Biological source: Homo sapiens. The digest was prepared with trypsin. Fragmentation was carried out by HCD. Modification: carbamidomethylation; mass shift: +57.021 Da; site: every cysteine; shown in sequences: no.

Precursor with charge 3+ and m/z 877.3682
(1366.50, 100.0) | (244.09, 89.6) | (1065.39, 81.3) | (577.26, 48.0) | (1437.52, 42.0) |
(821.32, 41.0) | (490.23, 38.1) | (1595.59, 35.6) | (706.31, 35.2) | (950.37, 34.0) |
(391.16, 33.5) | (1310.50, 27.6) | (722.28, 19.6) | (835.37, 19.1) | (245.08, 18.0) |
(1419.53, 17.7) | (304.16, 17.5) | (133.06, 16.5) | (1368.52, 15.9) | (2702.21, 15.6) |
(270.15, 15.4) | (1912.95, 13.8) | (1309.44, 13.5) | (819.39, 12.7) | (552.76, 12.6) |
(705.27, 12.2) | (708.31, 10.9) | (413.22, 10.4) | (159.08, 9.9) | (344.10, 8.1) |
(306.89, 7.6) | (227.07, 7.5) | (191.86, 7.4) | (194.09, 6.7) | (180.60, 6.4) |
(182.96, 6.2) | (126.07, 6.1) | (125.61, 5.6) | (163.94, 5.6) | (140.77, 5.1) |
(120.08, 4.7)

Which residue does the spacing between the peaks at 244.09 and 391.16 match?
Difference 147.07, in line with phenylalanine (F) (residue mass 147.07).

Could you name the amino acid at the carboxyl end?
The residue is arginine (R).

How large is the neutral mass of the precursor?
From (m/z − 1.00728) × 3 we get 2629.083 Da.

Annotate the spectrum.
304.16 y2, 490.23 y4, 577.26 y5, 706.31 y6, 821.32 y7, 950.37 y8, 1065.39 y9, 1309.44 y11, 1366.50 y12, 1437.52 y13, 1595.59 y15, 244.09 b2, 391.16 b3, 722.28 b6, 835.37 b7, 1419.53 y13-H2O, 227.07 b2-NH3, 159.08 SA internal, 245.08 DE internal, 120.08 Imm-F

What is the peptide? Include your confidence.
DQFMEAITVSAAGDEDEDESGEER (prob. 99%)